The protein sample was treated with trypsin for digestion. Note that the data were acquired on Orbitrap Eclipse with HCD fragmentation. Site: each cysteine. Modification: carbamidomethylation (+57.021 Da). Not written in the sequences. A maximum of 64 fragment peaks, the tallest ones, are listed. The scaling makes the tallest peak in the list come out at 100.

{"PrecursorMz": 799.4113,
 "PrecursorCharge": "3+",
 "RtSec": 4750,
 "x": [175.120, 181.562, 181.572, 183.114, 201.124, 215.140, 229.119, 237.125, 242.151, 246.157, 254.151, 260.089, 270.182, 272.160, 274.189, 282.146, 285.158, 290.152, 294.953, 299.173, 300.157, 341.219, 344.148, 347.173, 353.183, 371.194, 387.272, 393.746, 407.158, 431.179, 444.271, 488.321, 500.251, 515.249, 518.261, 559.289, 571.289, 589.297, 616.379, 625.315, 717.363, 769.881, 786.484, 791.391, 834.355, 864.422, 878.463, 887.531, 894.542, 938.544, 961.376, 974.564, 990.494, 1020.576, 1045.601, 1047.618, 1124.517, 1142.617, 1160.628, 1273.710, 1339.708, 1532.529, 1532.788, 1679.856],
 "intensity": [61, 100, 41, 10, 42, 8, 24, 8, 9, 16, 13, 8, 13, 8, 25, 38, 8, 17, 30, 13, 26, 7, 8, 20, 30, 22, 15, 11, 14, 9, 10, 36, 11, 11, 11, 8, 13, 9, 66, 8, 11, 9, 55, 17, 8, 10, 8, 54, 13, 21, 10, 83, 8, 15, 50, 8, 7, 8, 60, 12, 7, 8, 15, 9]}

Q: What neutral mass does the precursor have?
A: 2395.212 Da; that is (m/z − 1.00728) times 3.

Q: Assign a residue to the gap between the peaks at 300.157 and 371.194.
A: The residue matching the gap of 71.037 is alanine (A), residue mass 71.037.

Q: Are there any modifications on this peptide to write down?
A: Yes, list acetylation on K17.

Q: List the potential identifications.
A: EVAAFAQFGSDLDASTK(+42.01)QTLVR (confidence 99%)

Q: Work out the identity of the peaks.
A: 974.56 -> y8, 616.38 -> y5, 175.12 -> y1, 1160.63 -> y10, 786.48 -> y6, 887.53 -> y7, 1045.60 -> y9, 201.12 -> a2, 282.15 -> b3-H2O, 488.32 -> y4, 353.18 -> b4-H2O, 300.16 -> b3, 274.19 -> y2, 229.12 -> b2, 371.19 -> b4, 347.17 -> FAQ internal, 290.15 -> AAF internal, 1532.79 -> y14, 387.27 -> y3, 407.16 -> FGSD internal, 571.29 -> b6-H2O, 299.17 -> K(+42.01)Q internal, 1273.71 -> y11, 717.36 -> b7, 518.26 -> b5, 393.75 -> y6++, 500.25 -> b5-H2O, 864.42 -> b8, 444.27 -> y7++, 1679.86 -> y15, 431.18 -> SDLD internal, 242.15 -> VAA internal, 589.30 -> b6, 272.16 -> a3, 260.09 -> GSD internal, 215.14 -> TL internal, 1142.62 -> y10-H2O, 344.15 -> DLD internal

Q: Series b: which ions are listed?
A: b2, b3, b4, b5, b6, b7 and b8.